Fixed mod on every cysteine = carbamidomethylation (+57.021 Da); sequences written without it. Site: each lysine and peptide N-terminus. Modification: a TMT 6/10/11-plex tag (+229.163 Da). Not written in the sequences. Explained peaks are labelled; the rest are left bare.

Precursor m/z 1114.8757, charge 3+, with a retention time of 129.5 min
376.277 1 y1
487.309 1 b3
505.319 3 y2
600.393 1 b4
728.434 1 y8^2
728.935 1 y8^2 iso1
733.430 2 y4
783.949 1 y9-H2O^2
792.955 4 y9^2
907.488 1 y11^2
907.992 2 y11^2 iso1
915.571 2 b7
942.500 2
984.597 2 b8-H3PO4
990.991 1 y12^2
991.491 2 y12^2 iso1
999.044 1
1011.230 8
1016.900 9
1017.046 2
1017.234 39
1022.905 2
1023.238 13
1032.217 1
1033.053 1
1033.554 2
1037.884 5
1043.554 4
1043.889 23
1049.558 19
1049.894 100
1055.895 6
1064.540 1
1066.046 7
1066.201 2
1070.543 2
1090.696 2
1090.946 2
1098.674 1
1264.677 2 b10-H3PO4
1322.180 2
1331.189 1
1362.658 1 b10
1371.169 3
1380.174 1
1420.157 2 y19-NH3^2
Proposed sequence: SGILTTLS[Phospho]S[Phospho]LS[Phospho]NDEHIKDIDEK
How sure: likely
Competing matches: SGILT[Phospho]TLSS[Phospho]LS[Phospho]NDEHIKDIDEK - unlikely
Protein: Uncharacterized protein (PF3D7_1451200, Q8IKW4)
Species: Plasmodium falciparum
Neutral mass: 3341.605 Da

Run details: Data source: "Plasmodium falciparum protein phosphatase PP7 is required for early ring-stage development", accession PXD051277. The sample comes from Plasmodium falciparum 3D7. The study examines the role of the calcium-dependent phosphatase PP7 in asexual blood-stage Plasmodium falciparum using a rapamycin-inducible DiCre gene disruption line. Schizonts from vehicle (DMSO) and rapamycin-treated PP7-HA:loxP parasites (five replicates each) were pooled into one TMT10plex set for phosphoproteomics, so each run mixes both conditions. Recorded for this sample: strain: 3D7 DiCre PP7-HA:loxP; material: schizonts (saponin-lysed parasite pellet); medium: RPMI 1640 with Albumax II in human erythrocytes; extract: SMOAC phosphopeptide enrichment, basic reversed-phase fractionation; tmt channels: vehicle (DMSO) vs rapamycin-induced PP7 disruption, 5 each; fraction: fraction 4. Proteins were digested with trypsin. Run on Orbitrap Eclipse, fragmented with CID.